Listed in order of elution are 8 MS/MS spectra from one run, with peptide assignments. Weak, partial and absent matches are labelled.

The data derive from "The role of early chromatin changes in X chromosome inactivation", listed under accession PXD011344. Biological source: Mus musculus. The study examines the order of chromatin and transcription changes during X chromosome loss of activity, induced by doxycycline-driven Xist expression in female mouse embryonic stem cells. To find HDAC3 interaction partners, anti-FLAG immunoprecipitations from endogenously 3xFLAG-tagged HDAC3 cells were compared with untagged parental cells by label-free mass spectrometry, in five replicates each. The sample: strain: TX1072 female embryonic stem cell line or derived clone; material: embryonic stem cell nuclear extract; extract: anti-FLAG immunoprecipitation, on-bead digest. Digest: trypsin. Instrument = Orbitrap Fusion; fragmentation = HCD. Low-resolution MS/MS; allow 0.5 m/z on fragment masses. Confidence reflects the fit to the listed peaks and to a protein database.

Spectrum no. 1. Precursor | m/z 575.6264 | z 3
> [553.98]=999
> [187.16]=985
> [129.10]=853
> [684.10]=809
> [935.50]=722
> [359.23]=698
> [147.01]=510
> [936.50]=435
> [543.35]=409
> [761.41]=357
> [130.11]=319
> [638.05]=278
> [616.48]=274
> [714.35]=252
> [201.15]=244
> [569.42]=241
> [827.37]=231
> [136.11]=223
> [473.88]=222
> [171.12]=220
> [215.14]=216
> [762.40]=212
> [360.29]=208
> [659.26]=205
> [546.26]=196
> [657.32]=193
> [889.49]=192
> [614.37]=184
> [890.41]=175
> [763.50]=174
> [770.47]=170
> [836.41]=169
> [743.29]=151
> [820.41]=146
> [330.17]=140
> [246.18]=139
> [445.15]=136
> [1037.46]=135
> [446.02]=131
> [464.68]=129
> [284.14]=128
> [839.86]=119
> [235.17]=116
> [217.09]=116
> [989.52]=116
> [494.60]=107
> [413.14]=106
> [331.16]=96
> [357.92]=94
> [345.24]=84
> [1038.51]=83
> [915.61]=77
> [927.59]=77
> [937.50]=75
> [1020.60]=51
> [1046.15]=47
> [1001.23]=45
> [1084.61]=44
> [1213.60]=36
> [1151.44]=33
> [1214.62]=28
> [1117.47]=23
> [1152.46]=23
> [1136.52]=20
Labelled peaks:
y1 +K: 147.01
y2 +V: 246.18
y3 +L: 359.23
y8: 836.41
y15++: 827.37
b2 +AG: 129.10
b6: 614.37
b7 +F: 761.41
b8 +K: 889.49
b8++: 445.15
b12++: 616.48
b13++ +C[Dioxidation]: 684.10
b7-H2O: 743.29
b9-H2O++: 464.68
b12-H2O: 1213.60
b9++ or y9-H2O++: 473.88
y3 iso1: 360.29
b7 iso1: 762.40
First choice: AGAEREFKGLGDC[Dioxidation]LVK
Conf.: 90%
Alternatives: n/a
Matched intensity: 38%
Bond coverage: 9 of 15

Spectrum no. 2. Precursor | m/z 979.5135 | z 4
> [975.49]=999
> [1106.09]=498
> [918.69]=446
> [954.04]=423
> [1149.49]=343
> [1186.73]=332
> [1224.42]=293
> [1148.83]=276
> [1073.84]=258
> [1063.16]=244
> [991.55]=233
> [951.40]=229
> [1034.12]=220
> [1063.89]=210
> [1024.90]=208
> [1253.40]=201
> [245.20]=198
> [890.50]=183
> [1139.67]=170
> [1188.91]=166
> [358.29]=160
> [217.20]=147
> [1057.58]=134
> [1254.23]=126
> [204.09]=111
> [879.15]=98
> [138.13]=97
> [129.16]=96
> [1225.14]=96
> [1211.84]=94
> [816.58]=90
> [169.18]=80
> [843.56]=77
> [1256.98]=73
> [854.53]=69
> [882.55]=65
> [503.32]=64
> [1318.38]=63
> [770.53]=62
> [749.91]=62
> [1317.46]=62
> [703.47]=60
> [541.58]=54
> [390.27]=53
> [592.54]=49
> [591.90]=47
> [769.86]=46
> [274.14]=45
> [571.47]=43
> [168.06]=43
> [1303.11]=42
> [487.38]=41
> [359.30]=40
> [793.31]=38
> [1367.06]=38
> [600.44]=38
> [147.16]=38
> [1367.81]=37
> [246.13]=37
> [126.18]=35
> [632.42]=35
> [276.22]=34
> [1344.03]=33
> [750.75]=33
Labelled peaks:
y1 +K: 147.16
y2 +E: 276.22
y3 +N: 390.27
y4 +L: 503.32
y5 +E: 632.42
y6 +A: 703.47
y7 +L: 816.58
y9++ +HQ: 541.58
y10++ +T: 591.90
y15++: 854.53
y19++: 1073.84
y20+++ +T: 749.91
y21++ +E: 1188.91
y22++ +E: 1253.40
y23++ +K: 1317.46
y30+++: 1106.09
y32+++ +LE: 1186.73
y33+++ +L: 1224.42
b2 +LM: 245.20
b3 +L: 358.29
b5 +LE: 600.44
b7 +KD: 843.56
b9 +VN[Deamidated]: 1057.58
b11 +PG: 1211.84
b14++ +AKE: 770.53
b27+++: 991.55
b28+++ +Q: 1034.12
y1-H2O: 129.16
a2: 217.20
y18++ or y28+++: 1024.90
p-H2O++++: 975.49
b3 iso1: 359.30
First choice: LMLLEKDVN[Deamidated]PGAKEETPGQRPVVTETHQLAELNEK
Conf.: 65%
Alternatives: LMLLEKDVNPGAKEETPGQRPVVTETHQLAELNEK picked at isotope +1 (confidence 30%)
A deamidated peptide is hard to tell from a heavier isotope of the unmodified one.

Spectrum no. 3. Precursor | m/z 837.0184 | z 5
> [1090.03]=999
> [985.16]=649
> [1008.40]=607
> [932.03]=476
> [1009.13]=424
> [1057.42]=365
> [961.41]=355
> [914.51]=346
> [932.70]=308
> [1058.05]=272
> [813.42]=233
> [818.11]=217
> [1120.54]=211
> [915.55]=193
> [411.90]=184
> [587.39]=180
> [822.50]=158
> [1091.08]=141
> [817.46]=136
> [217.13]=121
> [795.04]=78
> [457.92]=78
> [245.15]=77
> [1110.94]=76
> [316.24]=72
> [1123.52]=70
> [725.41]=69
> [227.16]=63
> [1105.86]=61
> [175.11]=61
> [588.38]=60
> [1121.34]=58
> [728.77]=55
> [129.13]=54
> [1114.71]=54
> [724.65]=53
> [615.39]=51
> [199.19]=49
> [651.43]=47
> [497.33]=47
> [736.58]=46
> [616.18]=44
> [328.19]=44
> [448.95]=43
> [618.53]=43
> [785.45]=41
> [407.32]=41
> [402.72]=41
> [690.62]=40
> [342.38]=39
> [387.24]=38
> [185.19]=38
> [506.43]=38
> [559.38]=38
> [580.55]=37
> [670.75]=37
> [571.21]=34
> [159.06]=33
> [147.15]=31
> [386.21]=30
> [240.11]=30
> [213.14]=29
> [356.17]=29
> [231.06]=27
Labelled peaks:
y1 +R: 175.11
y7: 725.41
y8 +P: 822.50
y8++: 411.90
y27+++: 932.03
y30+++ +AAS: 1008.40
y31+++ +F: 1057.42
y32+++ +P: 1090.03
b5: 587.39
b7 +PE: 813.42
b7++: 407.32
b8 +T: 914.51
b11++ +PFA: 615.39
b32+++: 1120.54
a1: 129.13
b5 iso1: 588.38
b8 iso1: 915.55
First choice: RPVSFPETPFAASPAGADRVPPYRQPSGSFSTPGSATYAR picked at isotope +1
Conf.: 35%
Alternatives: n/a

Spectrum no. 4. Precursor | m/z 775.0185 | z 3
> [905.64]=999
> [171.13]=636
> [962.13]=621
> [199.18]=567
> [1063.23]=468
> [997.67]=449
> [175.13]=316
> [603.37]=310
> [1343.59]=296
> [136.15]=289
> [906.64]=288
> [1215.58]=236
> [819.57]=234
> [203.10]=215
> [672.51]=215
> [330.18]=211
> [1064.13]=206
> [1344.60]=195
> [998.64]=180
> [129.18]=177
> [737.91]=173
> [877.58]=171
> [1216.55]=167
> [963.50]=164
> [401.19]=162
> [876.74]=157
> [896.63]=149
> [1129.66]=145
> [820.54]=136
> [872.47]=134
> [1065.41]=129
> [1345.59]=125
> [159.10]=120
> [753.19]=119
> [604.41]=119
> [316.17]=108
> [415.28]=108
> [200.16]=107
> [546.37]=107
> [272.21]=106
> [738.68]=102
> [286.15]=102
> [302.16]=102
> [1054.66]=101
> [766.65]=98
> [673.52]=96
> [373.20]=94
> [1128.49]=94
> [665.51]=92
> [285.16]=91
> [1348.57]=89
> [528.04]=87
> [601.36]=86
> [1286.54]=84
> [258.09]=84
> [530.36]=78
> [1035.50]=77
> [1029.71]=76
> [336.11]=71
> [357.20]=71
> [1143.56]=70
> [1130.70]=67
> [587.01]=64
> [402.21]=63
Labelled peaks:
y1 +R: 175.13
y5: 546.37
y6 +G: 603.37
y17++: 876.74
y18++ +G: 905.64
y19++ +L: 962.13
y20++ +A: 997.67
y21++ +M: 1063.23
b2 +VV: 199.18
b3 +M: 330.18
b4 +A: 401.19
b10: 1035.50
b15++: 753.19
y9-H2O: 872.47
y15-H2O++: 737.91
a2: 171.13
a4: 373.20
y6++ or a3: 302.16
y8 or y16-H2O++: 819.57
immonium Y: 136.15
y6 iso1: 604.41
First choice: VVMALGD[Dehydrated]YM[Oxidation]GASCHACIGGTNVR
Conf.: 75%
Alternatives: VVMALGDYM[Oxidation]GAS[Dehydrated]CHACIGGTNVR (confidence 5%)
The doubt is over which residue is modified.

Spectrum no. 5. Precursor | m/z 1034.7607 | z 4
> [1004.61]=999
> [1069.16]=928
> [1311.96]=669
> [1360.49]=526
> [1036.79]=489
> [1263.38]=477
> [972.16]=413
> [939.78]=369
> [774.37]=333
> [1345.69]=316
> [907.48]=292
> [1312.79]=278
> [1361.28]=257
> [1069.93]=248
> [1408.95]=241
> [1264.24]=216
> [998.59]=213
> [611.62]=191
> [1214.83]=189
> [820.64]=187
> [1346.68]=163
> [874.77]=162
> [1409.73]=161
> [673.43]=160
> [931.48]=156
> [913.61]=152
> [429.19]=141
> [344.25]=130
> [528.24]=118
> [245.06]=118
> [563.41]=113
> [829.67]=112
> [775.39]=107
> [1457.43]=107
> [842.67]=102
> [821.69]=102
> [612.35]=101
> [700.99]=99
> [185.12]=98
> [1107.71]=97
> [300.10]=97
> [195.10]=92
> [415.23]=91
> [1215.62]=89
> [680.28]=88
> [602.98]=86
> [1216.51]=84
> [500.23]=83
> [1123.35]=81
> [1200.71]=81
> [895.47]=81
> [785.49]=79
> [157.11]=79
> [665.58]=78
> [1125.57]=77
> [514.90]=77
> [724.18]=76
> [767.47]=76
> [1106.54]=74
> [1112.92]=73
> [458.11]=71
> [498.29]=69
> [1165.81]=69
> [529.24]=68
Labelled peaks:
y12: 1345.69
y12++: 673.43
y13++ +T: 724.18
y14++ +T: 774.37
y22++: 1214.83
y23++ +P: 1263.38
y23+++: 842.67
y24++ +P: 1311.96
y24+++: 874.77
y25++ +P: 1360.49
y25+++: 907.48
y26++ +P: 1408.95
y26+++: 939.78
y27++ +P: 1457.43
y27+++: 972.16
y28+++ +P: 1004.61
y29+++ +P: 1036.79
y30+++ +P: 1069.16
b2 +AL: 185.12
b3 +D: 300.10
b4 +E: 429.19
b5 +V: 528.24
b9: 931.48
b10++ +P: 514.90
b11 +P: 1125.57
b11++: 563.41
b8-H2O: 785.49
a2: 157.11
a5: 500.23
y12 iso1: 1346.68
First choice: ALDEVTSSQPPPPPPPPPPTQEAQETTPSLDEELSKEAK picked at isotope +1
Conf.: 75%
Alternatives: ALDEVTSSQPPPPPPPPPPTQ[Deamidated]EAQETTPSLDEELSKEAK (confidence 5%); ALDEVTSSQPPPPPPPPPPTQEAQ[Deamidated]ETTPSLDEELSKEAK (confidence 5%)

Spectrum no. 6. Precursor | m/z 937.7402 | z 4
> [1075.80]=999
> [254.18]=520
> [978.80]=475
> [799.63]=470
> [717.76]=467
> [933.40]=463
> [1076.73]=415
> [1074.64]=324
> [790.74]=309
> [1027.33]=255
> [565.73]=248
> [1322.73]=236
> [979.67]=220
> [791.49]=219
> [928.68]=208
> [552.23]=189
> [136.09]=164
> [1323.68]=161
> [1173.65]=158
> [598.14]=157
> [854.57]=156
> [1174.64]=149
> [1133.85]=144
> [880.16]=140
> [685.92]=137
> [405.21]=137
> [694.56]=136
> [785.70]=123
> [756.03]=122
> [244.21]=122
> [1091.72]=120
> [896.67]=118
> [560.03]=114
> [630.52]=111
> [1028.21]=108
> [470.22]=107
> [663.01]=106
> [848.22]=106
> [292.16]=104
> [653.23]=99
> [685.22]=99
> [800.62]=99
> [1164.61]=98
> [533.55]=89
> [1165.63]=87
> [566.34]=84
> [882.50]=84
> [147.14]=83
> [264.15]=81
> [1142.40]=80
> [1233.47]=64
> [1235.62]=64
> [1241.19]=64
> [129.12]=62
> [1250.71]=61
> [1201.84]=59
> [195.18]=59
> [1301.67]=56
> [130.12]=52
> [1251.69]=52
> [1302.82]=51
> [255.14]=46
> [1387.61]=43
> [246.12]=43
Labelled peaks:
y1 +K: 147.14
y2 +V: 246.12
y8: 854.57
y10 +GY: 1074.64
y11 +V: 1173.65
y12 +Q: 1301.67
y18++: 978.80
y19++ +P: 1027.33
y20++ +P: 1075.80
y20+++: 717.76
b2 +QY: 292.16
b3 +L: 405.21
b11: 1250.71
b12 +H: 1387.61
b12++: 694.56
b14++ +PL: 799.63
b15++ +P: 848.22
b16++ +P: 896.67
b17+++ +P: 630.52
b18+++ +P: 663.01
b20++ +PV: 1091.72
b21++ +T: 1142.40
y1-H2O: 129.12
b11-NH3: 1233.47
a2: 264.15
p-H2O++++: 933.40
immonium Y: 136.09
b11 iso1: 1251.69
y12 iso1: 1302.82
First choice: QYLSSHSSVFNHPLPPPPPVTYQVGYGHLSTLVK picked at isotope +1
Conf.: 90%
Alternatives: n/a
Matched intensity: 51%
Bond coverage: 17 of 33

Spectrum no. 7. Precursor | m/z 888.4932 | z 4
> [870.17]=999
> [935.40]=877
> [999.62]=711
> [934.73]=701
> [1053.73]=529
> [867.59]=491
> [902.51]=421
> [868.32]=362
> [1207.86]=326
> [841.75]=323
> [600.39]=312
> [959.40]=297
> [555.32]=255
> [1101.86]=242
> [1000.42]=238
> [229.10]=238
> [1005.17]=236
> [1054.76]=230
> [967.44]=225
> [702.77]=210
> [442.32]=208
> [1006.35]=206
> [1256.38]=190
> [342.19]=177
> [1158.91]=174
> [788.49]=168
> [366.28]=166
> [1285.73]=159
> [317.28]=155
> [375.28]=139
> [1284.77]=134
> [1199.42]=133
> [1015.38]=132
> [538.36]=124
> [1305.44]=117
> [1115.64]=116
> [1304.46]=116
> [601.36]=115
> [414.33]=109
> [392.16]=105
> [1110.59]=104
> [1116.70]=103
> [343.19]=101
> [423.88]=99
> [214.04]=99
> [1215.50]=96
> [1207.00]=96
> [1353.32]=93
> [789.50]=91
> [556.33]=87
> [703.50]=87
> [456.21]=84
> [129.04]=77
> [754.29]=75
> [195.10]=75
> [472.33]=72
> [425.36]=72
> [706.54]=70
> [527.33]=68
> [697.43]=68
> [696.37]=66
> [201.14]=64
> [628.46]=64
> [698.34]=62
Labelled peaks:
y5: 600.39
y18++: 1005.17
y20++ +LP: 1110.59
y21++ +P: 1158.91
y24++ +PPP: 1304.46
y24+++: 870.17
y25+++ +P: 902.51
y26+++ +P: 934.73
y28+++ +PP: 999.62
b2 +VN: 214.04
b4 +PM: 442.32
b5 +I: 555.32
b9++: 472.33
b17++: 868.32
y1-H2O: 129.04
y6-H2O: 697.43
b4-NH3: 425.36
b5-NH3: 538.36
a4: 414.33
y9 or y19++: 1053.73
b5 iso1: 556.33
y5 iso1: 601.36
First choice: VNPMIPPPPPPPPLPPPQHITGPKPLQDPEVQK picked at isotope +1
Conf.: 45%
Alternatives: VNPMIPPPPPPPPLPPPQHITGPKPLQDPEVQ[Deamidated]K (confidence 25%); VNPMIPPPPPPPPLPPPQHITGPKPLQ[Deamidated]DPEVQK (confidence 10%)
A deamidated peptide is hard to tell from a heavier isotope of the unmodified one.

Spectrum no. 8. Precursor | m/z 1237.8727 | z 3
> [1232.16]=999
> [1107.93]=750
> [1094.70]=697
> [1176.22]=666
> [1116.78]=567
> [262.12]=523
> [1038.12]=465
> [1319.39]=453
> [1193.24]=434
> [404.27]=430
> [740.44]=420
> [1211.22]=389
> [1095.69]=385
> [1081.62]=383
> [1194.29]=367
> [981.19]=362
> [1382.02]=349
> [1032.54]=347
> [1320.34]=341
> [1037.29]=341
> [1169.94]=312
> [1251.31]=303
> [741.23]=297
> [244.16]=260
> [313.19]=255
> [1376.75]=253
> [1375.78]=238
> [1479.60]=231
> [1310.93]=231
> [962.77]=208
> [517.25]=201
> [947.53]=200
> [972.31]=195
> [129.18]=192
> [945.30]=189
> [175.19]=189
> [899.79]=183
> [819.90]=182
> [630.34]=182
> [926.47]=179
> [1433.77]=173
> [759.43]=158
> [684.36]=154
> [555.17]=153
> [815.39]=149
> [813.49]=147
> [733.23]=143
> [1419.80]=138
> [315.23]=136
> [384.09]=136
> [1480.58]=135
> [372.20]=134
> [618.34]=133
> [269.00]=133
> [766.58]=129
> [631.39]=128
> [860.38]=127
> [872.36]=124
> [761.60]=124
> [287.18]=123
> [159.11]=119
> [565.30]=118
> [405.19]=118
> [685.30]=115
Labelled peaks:
y1 +R: 175.19
y2 +S: 262.12
y5 +STD: 565.30
y9++: 555.17
y13: 1479.60
y13++: 740.44
y21++: 1193.24
y23++ +HD: 1319.39
y24++ +L: 1375.78
b4: 315.23
b7 +TSD: 618.34
b8 +D: 733.23
b17++: 899.79
b18++ +Y: 981.19
b19++ +L: 1037.29
b21++ +SA: 1116.78
a2: 159.11
a4: 287.18
b3 or y2-H2O: 244.16
y13 iso1: 1480.58
First choice: ADGATSDDLDLHDDRLSYLSAPGSEYSMYSTDSR picked at isotope +1
Conf.: 55%
Alternatives: n/a